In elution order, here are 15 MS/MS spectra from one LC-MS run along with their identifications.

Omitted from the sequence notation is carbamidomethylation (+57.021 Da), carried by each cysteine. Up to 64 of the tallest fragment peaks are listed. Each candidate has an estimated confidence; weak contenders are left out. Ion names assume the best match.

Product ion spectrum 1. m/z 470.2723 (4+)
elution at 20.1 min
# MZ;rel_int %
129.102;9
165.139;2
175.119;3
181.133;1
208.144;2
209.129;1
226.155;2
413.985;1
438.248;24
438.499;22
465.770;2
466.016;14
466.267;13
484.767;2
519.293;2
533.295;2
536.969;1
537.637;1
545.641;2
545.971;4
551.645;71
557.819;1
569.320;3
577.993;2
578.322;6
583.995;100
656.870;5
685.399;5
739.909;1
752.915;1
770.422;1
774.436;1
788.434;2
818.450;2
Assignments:
175.12,y1 +R
685.40,y7
557.82,y11 2+
656.87,y13 2+ +PT
438.25,y13 3+
551.65,y16 3+ +PSR
413.99,y16 4+
584.00,y17 3+ +P
226.16,b2 +KP
519.29,b10 2+
818.45,y16-NH3 2+
208.14,b2-H2O
209.13,b2-NH3
465.77,parent-H2O 4+
466.02,parent-NH3 4+
466.27,parent-NH3 4+ isotope
Sequence: KPPSRPTTATRPTAVAAR
Chance of being right: 0.90
Could also be: nothing close
Formula: C80H140N28O24
Matched intensity: 80%
Observed mass: 1877.060 Da

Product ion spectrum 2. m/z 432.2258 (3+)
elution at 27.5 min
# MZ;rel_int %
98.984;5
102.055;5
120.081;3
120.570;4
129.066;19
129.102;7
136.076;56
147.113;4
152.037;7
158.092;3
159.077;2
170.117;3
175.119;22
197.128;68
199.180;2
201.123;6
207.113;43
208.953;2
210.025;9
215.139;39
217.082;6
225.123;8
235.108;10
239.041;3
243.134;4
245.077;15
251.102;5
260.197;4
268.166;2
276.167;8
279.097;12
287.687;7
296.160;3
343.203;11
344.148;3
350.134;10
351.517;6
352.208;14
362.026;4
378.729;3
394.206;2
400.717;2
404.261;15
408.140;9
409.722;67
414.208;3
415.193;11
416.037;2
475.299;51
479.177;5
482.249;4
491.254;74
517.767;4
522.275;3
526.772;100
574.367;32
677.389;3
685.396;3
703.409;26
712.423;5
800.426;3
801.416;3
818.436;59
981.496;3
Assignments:
175.12,y1 +R
276.17,y2 +T
404.26,y3 +K
475.30,y4 +A
574.37,y5 +V
287.69,y5 2+
703.41,y6 +E
352.21,y6 2+
818.44,y7 +D
409.72,y7 2+
981.50,y8 +Y
491.25,y8 2+
526.77,y9 2+ +A
351.52,y9 3+
243.13,b2 +EI
158.09,y1-NH3
685.40,y6-H2O
343.20,y6-H2O 2+
800.43,y7-H2O
801.42,y7-NH3
400.72,y7-H2O 2+
482.25,y8-H2O 2+
517.77,y9-H2O 2+
225.12,b2-H2O
296.16,b3-H2O
102.06,a1
215.14,a2
207.11,internal-AY-CO
217.08,internal-DE-CO
235.11,internal-AY
245.08,internal-DE
251.10,internal-YD-CO
279.10,internal-YD
344.15,internal-DEV
350.13,internal-AYD
408.14,internal-YDE
479.18,internal-AYDE
136.08,Y immonium
Sequence: EIAYDEVAKTR
Chance of being right: 0.99
Could also be: nothing close
Formula: C56H91N15O20
Matched intensity: 80%
Observed mass: 1293.656 Da

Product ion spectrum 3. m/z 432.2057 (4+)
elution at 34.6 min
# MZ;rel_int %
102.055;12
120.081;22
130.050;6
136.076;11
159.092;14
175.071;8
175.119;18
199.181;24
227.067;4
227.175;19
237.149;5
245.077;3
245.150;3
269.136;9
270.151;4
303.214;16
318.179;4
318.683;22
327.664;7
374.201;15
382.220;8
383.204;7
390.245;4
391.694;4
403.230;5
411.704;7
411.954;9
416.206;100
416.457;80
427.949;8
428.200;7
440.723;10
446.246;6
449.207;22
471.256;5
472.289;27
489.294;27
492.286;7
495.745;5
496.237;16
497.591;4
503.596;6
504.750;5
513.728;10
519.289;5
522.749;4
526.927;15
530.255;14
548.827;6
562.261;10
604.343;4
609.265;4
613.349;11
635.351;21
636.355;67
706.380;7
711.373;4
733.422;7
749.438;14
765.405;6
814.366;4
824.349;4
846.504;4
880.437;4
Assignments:
175.12,y1 +R
303.21,y2 +K
489.29,y3 +W
245.15,y3 2+
636.36,y4 +F
318.68,y4 2+
765.41,y5 +E
383.20,y5 2+
880.44,y6 +D
440.72,y6 2+
504.75,y7 2+ +Q
562.26,y8 2+ +D
526.93,y12 3+
374.20,y5-H2O 2+
495.75,y7-H2O 2+
496.24,y7-NH3 2+
416.21,parent-CH4SO 4+
427.95,parent-NH3 4+
102.06,E immonium
120.08,F immonium
159.09,W immonium
416.46,parent-CH4SO 4+ isotope
428.20,parent-NH3 4+ isotope
Sequence: M(ox)GRIEDQDEFWKR
Chance of being right: 0.99
Could also be: nothing close
Formula: C74H112N22O24S
Matched intensity: 59%
Observed mass: 1724.794 Da
Another precursor seems to contribute: DSNGEEIHLTLESRK (4+), giving y3 390.25, y4 519.29, y6 733.42, y7 846.50

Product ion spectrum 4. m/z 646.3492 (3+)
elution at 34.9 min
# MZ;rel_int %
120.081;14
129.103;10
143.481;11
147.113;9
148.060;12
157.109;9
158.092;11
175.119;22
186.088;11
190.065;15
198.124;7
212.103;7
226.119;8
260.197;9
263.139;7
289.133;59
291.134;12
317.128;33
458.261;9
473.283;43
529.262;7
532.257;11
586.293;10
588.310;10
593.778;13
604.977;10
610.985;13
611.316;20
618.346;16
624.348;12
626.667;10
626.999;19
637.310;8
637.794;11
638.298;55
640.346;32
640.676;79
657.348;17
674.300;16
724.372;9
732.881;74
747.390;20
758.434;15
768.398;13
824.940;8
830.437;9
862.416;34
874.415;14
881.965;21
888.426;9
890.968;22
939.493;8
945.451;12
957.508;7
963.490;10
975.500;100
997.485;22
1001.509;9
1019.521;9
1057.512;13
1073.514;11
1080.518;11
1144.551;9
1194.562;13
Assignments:
175.12,y1 +R
473.28,y4 +ALN
588.31,y5 +D
830.44,y7 +EL
657.35,y11 2+
890.97,y15 2+
624.35,b5
732.88,b12 2+
768.40,b13 2+ +A
824.94,b14 2+ +L
881.97,b15 2+ +N
157.11,y1-H2O
158.09,y1-NH3
724.37,b12-NH3 2+
640.35,parent-H2O 3+
640.68,parent-NH3 3+
Sequence: RPQIEAQQRELDALNR
Chance of being right: 0.99
Could also be: nothing close
Formula: C80H137N29O27
Matched intensity: 34%
Observed mass: 1936.026 Da

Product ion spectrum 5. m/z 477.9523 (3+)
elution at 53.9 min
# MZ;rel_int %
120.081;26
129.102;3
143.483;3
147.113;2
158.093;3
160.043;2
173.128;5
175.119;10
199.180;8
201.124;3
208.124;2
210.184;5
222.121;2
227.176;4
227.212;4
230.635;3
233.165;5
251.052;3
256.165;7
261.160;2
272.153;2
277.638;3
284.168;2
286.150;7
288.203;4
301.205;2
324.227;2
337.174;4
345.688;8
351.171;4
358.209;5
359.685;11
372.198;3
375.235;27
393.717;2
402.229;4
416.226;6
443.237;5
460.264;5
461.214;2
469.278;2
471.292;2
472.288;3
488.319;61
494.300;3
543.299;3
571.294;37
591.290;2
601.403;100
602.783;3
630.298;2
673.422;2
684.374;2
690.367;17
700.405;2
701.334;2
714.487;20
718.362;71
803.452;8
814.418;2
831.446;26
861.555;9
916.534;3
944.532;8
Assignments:
175.12,y1 +R
288.20,y2 +L
375.24,y3 +S
488.32,y4 +I
601.40,y5 +I
301.21,y5 2+
714.49,y6 +I
861.56,y7 +F
372.20,b3 +TRN
443.24,b4 +A
222.12,b4 2+
571.29,b5 +Q
286.15,b5 2+
718.36,b6 +F
359.69,b6 2+
831.45,b7 +I
416.23,b7 2+
944.53,b8 +I
158.09,y1-NH3
358.21,y3-NH3
471.29,y4-NH3
277.64,b5-NH3 2+
701.33,b6-NH3
351.17,b6-NH3 2+
814.42,b7-NH3
543.30,a5
690.37,a6
803.45,a7
916.53,a8
173.13,internal-IS-CO
199.18,internal-II-CO
201.12,internal-IS
227.18,internal-II
233.17,internal-FI-CO
261.16,internal-FI
461.21,internal-NAQF
120.08,F immonium
Sequence: TRNAQFIIISLR
Chance of being right: 0.99
Could also be: nothing close
Formula: C64H110N20O17
Matched intensity: 86%
Observed mass: 1430.835 Da

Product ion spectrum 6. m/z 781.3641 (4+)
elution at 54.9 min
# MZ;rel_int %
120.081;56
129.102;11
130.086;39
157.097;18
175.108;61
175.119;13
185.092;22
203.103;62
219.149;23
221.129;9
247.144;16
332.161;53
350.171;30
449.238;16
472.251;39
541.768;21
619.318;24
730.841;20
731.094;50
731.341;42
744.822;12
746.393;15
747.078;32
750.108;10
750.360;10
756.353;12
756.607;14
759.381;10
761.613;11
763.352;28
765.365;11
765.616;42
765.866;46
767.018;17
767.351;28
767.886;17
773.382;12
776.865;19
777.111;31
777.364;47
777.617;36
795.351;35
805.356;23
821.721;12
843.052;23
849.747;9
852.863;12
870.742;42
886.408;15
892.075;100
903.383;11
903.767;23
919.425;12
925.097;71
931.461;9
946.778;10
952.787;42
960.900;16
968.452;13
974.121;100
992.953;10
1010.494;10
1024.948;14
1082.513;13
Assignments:
175.12,y1 +R
472.25,y4 +PAE
619.32,y5 +F
541.77,y9 2+
744.82,y13 2+
795.35,y14 2+ +T
852.86,y15 2+ +D
903.38,y16 2+ +T
960.90,y17 2+ +D
1024.95,y18 2+ +K
767.02,y20 3+ +HL
805.36,y21 3+ +D
843.05,y22 3+ +L
892.08,y23 3+ +F
925.10,y24 3+ +V
974.12,y25 3+ +F
730.84,y25 4+
203.10,b2 +TT
350.17,b3 +F
449.24,b4 +V
763.35,y14-CH4SO 2+
992.95,y18-CH4SO 2+
185.09,b2-H2O
332.16,b3-H2O
175.11,a2
765.37,parent-CH4SO 4+
776.87,parent-H2O 4+
777.11,parent-NH3 4+
219.15,internal-FV-CO
247.14,internal-FV
120.08,F immonium
731.09,y25 4+ isotope
731.34,y25 4+ 2nd isotope
767.35,y20 3+ isotope
777.36,parent-NH3 4+ isotope
777.62,parent-NH3 4+ 2nd isotope
Sequence: TTFVFLDHLKDTDTSGM(ox)DSTM(ox)KFPAER
Chance of being right: 0.99
Could also be: nothing close
Formula: C135H208N34O47S2
Matched intensity: 70%
Observed mass: 3121.427 Da

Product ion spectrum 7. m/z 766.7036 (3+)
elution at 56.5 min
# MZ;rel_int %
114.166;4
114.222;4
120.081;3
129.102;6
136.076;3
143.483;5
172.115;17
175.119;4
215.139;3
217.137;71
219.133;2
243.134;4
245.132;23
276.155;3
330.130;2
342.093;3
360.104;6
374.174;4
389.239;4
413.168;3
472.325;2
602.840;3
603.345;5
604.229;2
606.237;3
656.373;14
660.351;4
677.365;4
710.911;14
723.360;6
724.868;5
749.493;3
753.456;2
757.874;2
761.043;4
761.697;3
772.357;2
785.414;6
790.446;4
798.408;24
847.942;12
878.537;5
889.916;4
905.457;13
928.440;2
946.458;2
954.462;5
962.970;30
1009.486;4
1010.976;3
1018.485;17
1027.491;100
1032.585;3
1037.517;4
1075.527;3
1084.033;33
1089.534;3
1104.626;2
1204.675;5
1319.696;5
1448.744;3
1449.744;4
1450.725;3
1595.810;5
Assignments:
276.16,y2 +EK
389.24,y3 +L
677.37,y5 +CK
790.45,y6 +I
1032.59,y8 +NK
1204.68,y10 +TA
602.84,y10 2+
1319.70,y11 +D
660.35,y11 2+
1448.74,y12 +E
724.87,y12 2+
1595.81,y13 +F
798.41,y13 2+
847.94,y14 2+ +V
905.46,y15 2+ +D
962.97,y16 2+ +D
1027.49,y17 2+ +E
1084.03,y18 2+ +L
245.13,b2 +ML
374.17,b3 +E
604.23,b5 +DD
129.10,y1-H2O
954.46,y16-NH3 2+
1018.49,y17-H2O 2+
1075.53,y18-NH3 2+
217.14,a2
215.14,internal-LE-CO
243.13,internal-LE
330.13,internal-DDV
342.09,internal-EDD-H2O
360.10,internal-EDD
120.08,F immonium
1449.74,y12 isotope
Sequence: MLEDDVFEDTANKICKLEK
Chance of being right: 0.99
Could also be: nothing close
Formula: C98H160N24O35S2
Matched intensity: 75%
Observed mass: 2297.089 Da

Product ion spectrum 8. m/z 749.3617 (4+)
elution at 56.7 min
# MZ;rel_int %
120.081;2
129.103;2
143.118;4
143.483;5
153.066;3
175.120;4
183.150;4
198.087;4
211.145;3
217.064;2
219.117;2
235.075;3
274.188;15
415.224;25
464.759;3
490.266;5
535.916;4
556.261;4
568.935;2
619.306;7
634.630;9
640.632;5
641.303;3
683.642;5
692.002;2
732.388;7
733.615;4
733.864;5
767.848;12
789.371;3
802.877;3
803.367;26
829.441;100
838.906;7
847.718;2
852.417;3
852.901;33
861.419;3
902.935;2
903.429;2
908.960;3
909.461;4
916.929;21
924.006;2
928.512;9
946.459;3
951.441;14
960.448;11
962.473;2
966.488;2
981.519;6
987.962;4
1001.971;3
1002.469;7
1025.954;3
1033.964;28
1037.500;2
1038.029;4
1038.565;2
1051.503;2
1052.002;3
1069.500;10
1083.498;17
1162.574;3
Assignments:
175.12,y1 +R
274.19,y2 +V
490.27,y4 +TD
619.31,y5 +E
732.39,y6 +L
829.44,y7 +P
415.22,y7 2+
928.51,y8 +V
464.76,y8 2+
1162.57,y10 +SM(ox)
767.85,b12 2+
803.37,b13 2+ +A
535.92,b13 3+
852.90,b14 2+ +V
568.94,b14 3+
916.93,b15 2+ +Q
960.45,b16 2+ +S
640.63,b16 3+
1033.96,b17 2+ +M(ox)
1083.50,b18 2+ +V
951.44,b16-H2O 2+
183.15,internal-PL-CO
211.15,internal-PL
217.06,internal-SM(ox)-H2O
235.08,internal-SM(ox)
556.26,internal-PLETD
Sequence: SCRDTAWECRLVAVQSM(ox)VPLETDVR
Chance of being right: 0.99
Could also be: nothing close
Formula: C124H204N38O42S3
Matched intensity: 73%
Observed mass: 2993.418 Da

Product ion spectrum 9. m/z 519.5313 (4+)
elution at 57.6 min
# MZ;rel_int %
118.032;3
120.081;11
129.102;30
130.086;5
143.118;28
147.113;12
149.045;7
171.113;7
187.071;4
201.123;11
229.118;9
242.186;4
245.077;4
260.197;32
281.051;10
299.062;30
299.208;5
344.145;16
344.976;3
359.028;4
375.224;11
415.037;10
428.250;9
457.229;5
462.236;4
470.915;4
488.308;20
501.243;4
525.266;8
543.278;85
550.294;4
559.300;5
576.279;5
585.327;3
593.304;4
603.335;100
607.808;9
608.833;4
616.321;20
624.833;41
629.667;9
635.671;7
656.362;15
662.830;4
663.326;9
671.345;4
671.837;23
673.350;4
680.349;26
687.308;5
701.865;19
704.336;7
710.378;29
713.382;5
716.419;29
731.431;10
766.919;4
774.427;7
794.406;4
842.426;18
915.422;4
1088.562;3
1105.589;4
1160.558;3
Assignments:
147.11,y1 +K
260.20,y2 +L
375.22,y3 +D
488.31,y4 +L
603.34,y5 +D
716.42,y6 +L
1105.59,y9 +FNQ
710.38,y12 2+ +GEK
766.92,y13 2+ +L
299.21,b3 +KGI
428.25,b4 +E
543.28,b5 +D
656.36,b6 +L
713.38,b7 +G
842.43,b8 +E
559.30,b10 2+ +KF
616.32,b11 2+ +N
680.35,b12 2+ +Q
794.41,b14 2+ +LD
129.10,y1-H2O
130.09,y1-NH3
242.19,y2-H2O
585.33,y5-H2O
1088.56,y9-NH3
608.83,y10-NH3 2+
673.35,y11-NH3 2+
701.87,y12-NH3 2+
525.27,b5-H2O
550.29,b10-H2O 2+
607.81,b11-NH3 2+
671.35,b12-H2O 2+
671.84,b12-NH3 2+
143.12,internal-GI-CO
171.11,internal-GI
187.07,internal-GE
201.12,internal-DL-CO
229.12,internal-DL
245.08,internal-ED
344.15,internal-DLD
457.23,internal-LDLD
462.24,internal-GEKF
120.08,F immonium
Sequence: KGIEDLGEKFNQLDLDLK
Chance of being right: 0.99
Could also be: nothing close
Formula: C92H151N23O31
Matched intensity: 77%
Observed mass: 2074.096 Da

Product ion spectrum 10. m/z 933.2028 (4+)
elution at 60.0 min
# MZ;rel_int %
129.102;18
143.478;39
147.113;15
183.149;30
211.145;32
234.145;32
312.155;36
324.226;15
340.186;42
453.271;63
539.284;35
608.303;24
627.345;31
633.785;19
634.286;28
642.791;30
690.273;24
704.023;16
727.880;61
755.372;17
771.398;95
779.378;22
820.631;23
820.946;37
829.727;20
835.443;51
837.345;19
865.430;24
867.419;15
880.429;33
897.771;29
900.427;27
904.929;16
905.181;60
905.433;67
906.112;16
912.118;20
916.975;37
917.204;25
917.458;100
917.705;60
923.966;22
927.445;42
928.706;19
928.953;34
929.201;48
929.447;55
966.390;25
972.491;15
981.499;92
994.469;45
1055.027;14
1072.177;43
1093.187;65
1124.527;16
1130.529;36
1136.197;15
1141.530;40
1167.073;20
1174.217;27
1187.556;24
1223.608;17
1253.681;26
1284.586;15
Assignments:
147.11,y1 +K
234.15,y2 +S
779.38,y7
880.43,y8 +T
994.47,y9 +N
1141.53,y10 +F
1167.07,y20 2+
1223.61,y21 2+ +L
1093.19,y28 3+
1136.20,y29 3+ +E
904.93,y31 4+ +PI
211.15,b2 +LP
324.23,b3 +I
453.27,b4 +E
1284.59,b11
1124.53,b19 2+
129.10,y1-H2O
183.15,a2
917.20,parent-CH4SO 4+
928.71,parent-H2O 4+
928.95,parent-NH3 4+
340.19,internal-PIE
905.18,y31 4+ isotope
905.43,y31 4+ 2nd isotope
917.46,parent-CH4SO 4+ isotope
917.71,parent-CH4SO 4+ 2nd isotope
929.20,parent-NH3 4+ isotope
929.45,parent-NH3 4+ 2nd isotope
Sequence: LPIEPNEM(ox)DQTLANM(ox)FDKKLEVFNTSDTLESK
Chance of being right: 0.90
Could also be: nothing close
Formula: C161H257N39O58S2
Matched intensity: 47%
Observed mass: 3728.782 Da

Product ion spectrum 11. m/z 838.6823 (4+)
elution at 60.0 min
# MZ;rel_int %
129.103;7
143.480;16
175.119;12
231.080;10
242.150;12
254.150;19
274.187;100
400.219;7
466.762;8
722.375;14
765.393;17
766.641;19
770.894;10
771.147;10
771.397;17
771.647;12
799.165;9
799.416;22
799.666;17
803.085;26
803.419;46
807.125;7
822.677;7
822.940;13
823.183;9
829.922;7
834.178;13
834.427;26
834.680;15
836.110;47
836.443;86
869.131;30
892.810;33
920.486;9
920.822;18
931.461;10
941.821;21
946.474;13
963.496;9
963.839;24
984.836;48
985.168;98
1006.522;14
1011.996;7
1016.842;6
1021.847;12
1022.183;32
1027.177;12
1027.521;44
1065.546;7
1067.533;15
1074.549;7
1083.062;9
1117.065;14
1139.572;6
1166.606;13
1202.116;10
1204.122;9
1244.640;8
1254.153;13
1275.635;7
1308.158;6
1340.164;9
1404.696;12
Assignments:
175.12,y1 +R
274.19,y2 +V
466.76,y7 2+
1083.06,y18 2+
722.38,y18 3+
765.39,y19 3+ +E
1204.12,y20 2+ +L
803.09,y20 3+
836.11,y21 3+ +V
869.13,y22 3+ +V
892.81,y23 3+ +A
941.82,y24 3+ +M(ox)
984.84,y25 3+ +E
1027.52,y26 3+ +Q
770.89,y26 4+
799.17,y27 4+ +I
400.22,b4
1074.55,y18-NH3 2+
254.15,b3-H2O
822.68,parent-CH4SO 4+
834.18,parent-H2O 4+
834.43,parent-NH3 4+
242.15,internal-IQ
771.15,y26 4+ isotope
771.40,y26 4+ 2nd isotope
771.65,y26 4+ 3rd isotope
799.42,y27 4+ isotope
799.67,y27 4+ 2nd isotope
803.42,y20 3+ isotope
834.68,parent-NH3 4+ isotope
836.44,y21 3+ isotope
985.17,y25 3+ isotope
Sequence: ASIQEM(ox)AVVLEGAQCIIGYRVDRLHHDVR
Chance of being right: 0.90
Could also be: nothing close
Formula: C143H235N45O44S2
Matched intensity: 69%
Observed mass: 3350.700 Da

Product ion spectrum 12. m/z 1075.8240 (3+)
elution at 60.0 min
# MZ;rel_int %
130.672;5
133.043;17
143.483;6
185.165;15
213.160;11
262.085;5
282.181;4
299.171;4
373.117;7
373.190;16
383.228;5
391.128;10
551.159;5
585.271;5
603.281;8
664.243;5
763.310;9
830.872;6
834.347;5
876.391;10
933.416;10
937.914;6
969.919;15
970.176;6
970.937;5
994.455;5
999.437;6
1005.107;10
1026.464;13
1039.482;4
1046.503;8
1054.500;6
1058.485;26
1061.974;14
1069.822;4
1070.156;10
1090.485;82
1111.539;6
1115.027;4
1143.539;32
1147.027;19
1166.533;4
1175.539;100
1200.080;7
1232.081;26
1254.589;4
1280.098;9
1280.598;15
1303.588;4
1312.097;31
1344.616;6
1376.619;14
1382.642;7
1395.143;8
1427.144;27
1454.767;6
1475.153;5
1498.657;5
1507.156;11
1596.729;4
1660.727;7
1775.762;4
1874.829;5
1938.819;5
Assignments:
1054.50,y8
1254.59,y10 +AE
1382.64,y11 +Q
1660.73,y13 +YD
830.87,y13 2+
1775.76,y14 +D
1938.82,y15 +Y
969.92,y15 2+
1026.46,y16 2+ +I
1061.97,y17 2+ +A
1090.49,y18 2+ +G
1147.03,y19 2+ +I
1175.54,y20 2+ +G
1232.08,y21 2+ +I
1312.10,y22 2+ +C
1376.62,y23 2+ +E
1427.14,y24 2+ +T
1507.16,y25 2+ +C
1005.11,y25 3+
213.16,b2 +VL
373.19,b3 +C
603.28,b5 +TE
763.31,b6 +C
876.39,b7 +I
933.42,b8 +G
1046.50,b9 +I
1596.73,y13-CH4SO
1874.83,y15-CH4SO
937.91,y15-CH4SO 2+
994.46,y16-CH4SO 2+
1058.49,y18-CH4SO 2+
1115.03,y19-CH4SO 2+
1143.54,y20-CH4SO 2+
1200.08,y21-CH4SO 2+
1280.10,y22-CH4SO 2+
1303.59,y22-NH3 2+
1344.62,y23-CH4SO 2+
1395.14,y24-CH4SO 2+
1475.15,y25-CH4SO 2+
1498.66,y25-NH3 2+
585.27,b5-H2O
185.17,a2
1069.82,parent-H2O 3+
1070.16,parent-NH3 3+
262.09,internal-CT
299.17,internal-GIGA
373.12,internal-CTE-H2O
391.13,internal-CTE
551.16,internal-CTEC
133.04,C(cam) immonium
1280.60,y22-CH4SO 2+ isotope
Sequence: VLCTECIGIGAIYDYDQAENTLREM(ox)M(ox)K
Chance of being right: 0.99
Could also be: nothing close
Formula: C135H217N35O48S4
Matched intensity: 91%
Observed mass: 3224.450 Da

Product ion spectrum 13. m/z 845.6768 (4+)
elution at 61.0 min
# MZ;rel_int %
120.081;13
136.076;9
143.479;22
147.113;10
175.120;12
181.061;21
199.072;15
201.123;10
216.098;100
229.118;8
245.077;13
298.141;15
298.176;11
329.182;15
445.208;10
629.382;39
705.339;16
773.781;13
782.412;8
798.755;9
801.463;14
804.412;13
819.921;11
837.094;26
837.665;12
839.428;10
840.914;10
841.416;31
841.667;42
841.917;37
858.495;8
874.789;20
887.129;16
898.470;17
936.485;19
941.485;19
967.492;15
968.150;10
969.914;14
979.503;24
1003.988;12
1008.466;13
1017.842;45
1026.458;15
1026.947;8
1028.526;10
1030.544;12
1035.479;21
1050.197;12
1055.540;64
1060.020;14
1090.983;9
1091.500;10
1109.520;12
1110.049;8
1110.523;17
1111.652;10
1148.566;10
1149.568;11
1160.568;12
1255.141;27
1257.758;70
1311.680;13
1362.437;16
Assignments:
147.11,y1 +K
1257.76,y11
629.38,y11 2+
801.46,y14 2+ +NMV
798.76,y20 3+
1255.14,y21 2+ +D
837.09,y21 3+
1311.68,y22 2+ +I
874.79,y22 3+
898.47,y23 3+ +A
936.49,y24 3+ +N
979.50,y25 3+ +E
1017.84,y26 3+ +D
1055.54,y27 3+ +L
216.10,b2 +SQ
329.18,b3 +L
199.07,b2-NH3
841.42,parent-NH3 4+
201.12,internal-LD-CO
229.12,internal-LD
245.08,internal-DE
120.08,F immonium
136.08,Y immonium
841.67,parent-NH3 4+ isotope
841.92,parent-NH3 4+ 2nd isotope
Sequence: SQLDENAIDEQESYRNMVPEIGKNLFLVK
Chance of being right: 0.90
Could also be: nothing close
Formula: C147H235N39O50S
Matched intensity: 58%
Observed mass: 3378.678 Da

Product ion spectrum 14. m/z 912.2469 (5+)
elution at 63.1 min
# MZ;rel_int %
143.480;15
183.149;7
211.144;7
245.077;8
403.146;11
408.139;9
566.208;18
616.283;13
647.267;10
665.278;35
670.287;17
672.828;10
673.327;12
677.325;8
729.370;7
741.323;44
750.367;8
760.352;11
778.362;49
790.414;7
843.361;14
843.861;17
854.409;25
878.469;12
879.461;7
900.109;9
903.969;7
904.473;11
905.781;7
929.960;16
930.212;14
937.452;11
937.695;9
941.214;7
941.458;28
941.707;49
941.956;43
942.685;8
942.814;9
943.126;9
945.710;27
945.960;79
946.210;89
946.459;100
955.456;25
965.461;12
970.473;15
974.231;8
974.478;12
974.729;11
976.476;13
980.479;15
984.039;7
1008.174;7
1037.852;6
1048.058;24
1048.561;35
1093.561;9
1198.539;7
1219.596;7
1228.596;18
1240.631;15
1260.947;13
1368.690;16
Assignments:
670.29,y5
741.32,y6 +A
854.41,y7 +L
955.46,y8 +T
1198.54,y10 +DQ
843.36,y14 2+
403.15,b4
566.21,b5 +Y
665.28,b6 +V
778.36,b7 +L
677.33,y6-CH4SO
790.41,y7-CH4SO
937.45,y8-H2O
647.27,b6-H2O
760.35,b7-H2O
750.37,a7
408.14,internal-DEY
843.86,y14 2+ isotope
Sequence: ASDEYVLPPLEANDLDEHLIGKLPIEPNEM(ox)DQTLANM(ox)FDK
Chance of being right: 0.90
Could also be: nothing close
Formula: C199H310N48O70S2
Matched intensity: 27%
Observed mass: 4556.198 Da

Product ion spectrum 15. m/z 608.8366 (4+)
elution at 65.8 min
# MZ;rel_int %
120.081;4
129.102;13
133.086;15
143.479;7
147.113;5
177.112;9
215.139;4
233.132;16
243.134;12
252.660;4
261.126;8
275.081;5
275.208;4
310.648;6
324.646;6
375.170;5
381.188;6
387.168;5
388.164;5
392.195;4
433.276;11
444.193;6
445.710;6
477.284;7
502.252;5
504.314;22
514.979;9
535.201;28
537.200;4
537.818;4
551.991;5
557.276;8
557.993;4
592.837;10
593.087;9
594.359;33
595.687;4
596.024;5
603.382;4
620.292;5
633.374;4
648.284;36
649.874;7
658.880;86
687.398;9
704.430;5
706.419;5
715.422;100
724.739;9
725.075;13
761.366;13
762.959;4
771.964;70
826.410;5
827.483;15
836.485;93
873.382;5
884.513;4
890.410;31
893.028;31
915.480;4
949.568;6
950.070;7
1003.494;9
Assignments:
147.11,y1 +K
275.21,y2 +K
433.28,y4 +GT
504.31,y5 +A
252.66,y5 2+
603.38,y6 +V
704.43,y7 +T
537.82,y10 2+ +RVD
594.36,y11 2+ +L
658.88,y12 2+ +E
715.42,y13 2+ +L
477.28,y13 3+
771.96,y14 2+ +L
514.98,y14 3+
836.49,y15 2+ +E
557.99,y15 3+
893.03,y16 2+ +L
595.69,y16 3+
949.57,y17 2+ +L
724.74,y19 3+ +NC
261.13,b2 +M(ox)I
375.17,b3 +N
535.20,b4 +C
648.28,b5 +L
761.37,b6 +L
890.41,b7 +E
1003.49,b8 +L
915.48,b15 2+
129.10,y1-H2O
687.40,y7-NH3
649.87,y12-H2O 2+
706.42,y13-H2O 2+
762.96,y14-H2O 2+
827.48,y15-H2O 2+
884.51,y16-NH3 2+
826.41,b7-CH4SO
873.38,b7-NH3
233.13,a2
620.29,a5
592.84,parent-CH4SO 4+
215.14,internal-LE-CO
243.13,internal-LE
275.08,internal-NC
388.16,internal-INC
593.09,parent-CH4SO 4+ isotope
596.02,y16 3+ isotope
725.08,y19 3+ isotope
950.07,y17 2+ isotope
Sequence: M(ox)INCLLELLELRVDTVAGTKK
Chance of being right: 0.99
Could also be: nothing close
Formula: C105H186N28O33S2
Matched intensity: 89%
Observed mass: 2431.317 Da

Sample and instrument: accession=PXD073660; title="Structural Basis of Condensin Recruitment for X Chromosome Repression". The sample was sourced from Caenorhabditis elegans. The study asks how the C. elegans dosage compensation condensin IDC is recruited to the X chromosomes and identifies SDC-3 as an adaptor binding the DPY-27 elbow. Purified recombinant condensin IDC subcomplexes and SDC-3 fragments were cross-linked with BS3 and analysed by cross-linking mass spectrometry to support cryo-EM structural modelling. Experimental condition: treatment: BS3 cross-linking; dose: 0.5 mM BS3; extract: in-gel trypsin digest of cross-linked bands. The digest was prepared with trypsin. These spectra were measured on Orbitrap Ascend.